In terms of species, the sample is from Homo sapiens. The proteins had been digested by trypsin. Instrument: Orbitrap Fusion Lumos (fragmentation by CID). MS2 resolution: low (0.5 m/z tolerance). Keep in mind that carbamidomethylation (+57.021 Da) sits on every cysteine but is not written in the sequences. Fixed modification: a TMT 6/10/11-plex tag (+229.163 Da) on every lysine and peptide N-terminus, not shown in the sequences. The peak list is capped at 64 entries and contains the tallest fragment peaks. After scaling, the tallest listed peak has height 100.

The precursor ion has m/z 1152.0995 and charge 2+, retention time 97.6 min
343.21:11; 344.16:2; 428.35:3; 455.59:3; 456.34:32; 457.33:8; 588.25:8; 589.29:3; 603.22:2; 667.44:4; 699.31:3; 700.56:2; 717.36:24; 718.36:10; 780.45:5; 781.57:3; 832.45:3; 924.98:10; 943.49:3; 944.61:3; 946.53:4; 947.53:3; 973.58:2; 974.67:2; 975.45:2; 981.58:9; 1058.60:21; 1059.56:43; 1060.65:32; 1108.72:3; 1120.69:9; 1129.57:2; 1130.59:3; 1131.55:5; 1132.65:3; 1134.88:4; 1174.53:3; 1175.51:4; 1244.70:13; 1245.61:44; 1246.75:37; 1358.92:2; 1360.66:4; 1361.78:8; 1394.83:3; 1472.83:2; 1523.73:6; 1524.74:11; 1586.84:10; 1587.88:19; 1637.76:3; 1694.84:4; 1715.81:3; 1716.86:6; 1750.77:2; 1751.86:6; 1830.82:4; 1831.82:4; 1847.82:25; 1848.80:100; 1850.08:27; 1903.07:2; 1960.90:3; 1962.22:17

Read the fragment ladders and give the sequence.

Neutral precursor mass: 2302.184 Da, from m/z 1152.0995 at charge 2+.

The y series goes from the C-terminus, and its starting value is water plus a proton (19.018):
y? 588.25: +569.23 = an unassigned stretch
y? 717.36: +129.11 = E
y? 832.45: +115.09 = D
y? 946.53: +114.08 = N
y? 1059.56: +113.03 = L/I
y? 1174.53: +114.97 = D
y? 1245.61: +71.08 = A
y? 1360.66: +115.05 = D
y? 1523.73: +163.07 = Y
y? 1750.77: +227.04 = tentatively A + R, or L/I + N, or Q + V, order unknown
y? 1847.82: +97.05 = P
y? 1960.90: +113.08 = L/I
Step from the final y ion to the whole peptide (MH+): 342.29 = L/I with the terminal +229.16

From the N-terminus, the b series, with one proton (1.007) as its origin:
b1 343.21: +342.20 = L/I with the terminal +229.16
b2 456.34: +113.13 = L/I
b? 667.44: +211.10 = tentatively N + P, order unknown
b? 780.45: +113.01 = L/I
b? 943.49: +163.04 = Y
b? 1058.60: +115.11 = D
b? 1129.57: +70.97 = A
b? 1244.70: +115.13 = D
b? 1586.84: +342.14 = tentatively R + W, order unknown
b? 1715.81: +128.97 = E
Remaining mass between the last b ion and MH+ - H2O: 569.37 = an unassigned stretch

Across the two ladders, b 667.44 to the complement of y 1750.77: 114.01 = perhaps N, or G + G

These steps get as far as LLP[114.01]LYDADLNDE[569.23], leaving the gaps open. L is written for L/I.

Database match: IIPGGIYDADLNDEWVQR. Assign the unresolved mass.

- GG: calculated 114.043, observed 114.01
- WVQR: calculated 569.307, observed 569.23
Whole peptide: calculated 2302.180 Da, measured 2302.184.

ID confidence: confident, 99%
Peak identities: 588.25 is y4+, 717.36 is y5+, 832.45 is y6+, 946.53 is y7+, 1059.56 is y8+, 1174.53 is y9+, 1245.61 is y10+, 1360.66 is y11+, 1523.73 is y12+, 1750.77 is y15+, 1847.82 is y16+, 1960.90 is y17+, 343.21 is b1+, 456.34 is b2+, 667.44 is b5+, 780.45 is b6+, 943.49 is b7+, 1058.60 is b8+, 1129.57 is b9+, 1244.70 is b10+, 1586.84 is b13+, 1715.81 is b14+, 699.31 is y5-H2O+, 1830.82 is y16-NH3+, 428.35 is a2+, 457.33 is b2+ iso1, 589.29 is y4+ iso1, 718.36 is y5+ iso1, 781.57 is b6+ iso1, 947.53 is y7+ iso1, 1060.65 is y8+ iso1, 1246.75 is y10+ iso1, 1831.82 is y16-NH3+ iso1